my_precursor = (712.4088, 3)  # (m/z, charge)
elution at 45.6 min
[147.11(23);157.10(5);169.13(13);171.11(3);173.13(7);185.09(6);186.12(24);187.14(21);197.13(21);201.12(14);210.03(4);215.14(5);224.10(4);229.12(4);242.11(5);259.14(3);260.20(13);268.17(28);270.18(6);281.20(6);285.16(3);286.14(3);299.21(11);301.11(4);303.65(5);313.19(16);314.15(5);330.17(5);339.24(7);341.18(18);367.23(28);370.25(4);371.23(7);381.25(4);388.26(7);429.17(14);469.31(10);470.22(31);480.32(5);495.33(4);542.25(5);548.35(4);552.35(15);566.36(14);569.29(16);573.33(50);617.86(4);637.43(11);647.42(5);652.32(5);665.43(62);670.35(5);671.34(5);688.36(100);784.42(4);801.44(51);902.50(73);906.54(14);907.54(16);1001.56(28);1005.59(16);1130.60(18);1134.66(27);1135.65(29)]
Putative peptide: GKLPVAVPSGVEVTIDGQQIK
Assignment confidence: almost certain, 99%
Theoretical neutral mass: 2134.1998 Da
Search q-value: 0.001
Protein: Large ribosomal subunit protein uL6 (rplF, A0A9R0NRB1)
Protein positions: 5-25
Stretches of unproven order: G1-K2, P4-V5, P8-G10, G17-Q18
What each peak is: 147.11 (y1) | 260.20 (y2) | 388.26 (y3) | 573.33 (y5) | 688.36 (y6) | 801.44 (y7) | 902.50 (y8) | 1001.56 (y9) | 1130.60 (y10) | 186.12 (b2) | 299.21 (b3) | 495.33 (b5) | 566.36 (b6) | 665.43 (b7) | 906.54 (b10) | 1005.59 (b11) | 1134.66 (b12) | 371.23 (y3-NH3) | 670.35 (y6-H2O) | 671.34 (y6-NH3) | 784.42 (y7-NH3) | 281.20 (b3-H2O) | 548.35 (b6-H2O) | 647.42 (b7-H2O) | 157.10 (internal-GV) | 169.13 (internal-PV-CO) | 171.11 (internal-VA) | 173.13 (internal-VT-CO) | 185.09 (internal-PS) | 187.14 (internal-TI-CO) | 197.13 (internal-PV) | 201.12 (internal-VT) | 215.14 (internal-TI) | 224.10 (internal-PSG-H2O) | 229.12 (internal-VE) | 242.11 (internal-PSG) | 268.17 (internal-PVA) | 270.18 (internal-VAV) | 286.14 (internal-GVE) | 301.11 (internal-DGQ) | 314.15 (internal-GQQ) | 330.17 (internal-EVT) | 339.24 (internal-KLP) | 341.18 (internal-VPSG) | 367.23 (internal-PVAV) | 381.25 (internal-LPVA) | 429.17 (internal-DGQQ) | 470.22 (internal-PSGVE) | 569.29 (internal-PSGVEV) | 1135.65 (b12 13C)

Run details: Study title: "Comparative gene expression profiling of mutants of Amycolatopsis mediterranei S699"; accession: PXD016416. The material is from Amycolatopsis mediterranei S699. Experimental condition: material: cells. Enzymatic digestion was performed using trypsin. The mass spectrometer was Q Exactive.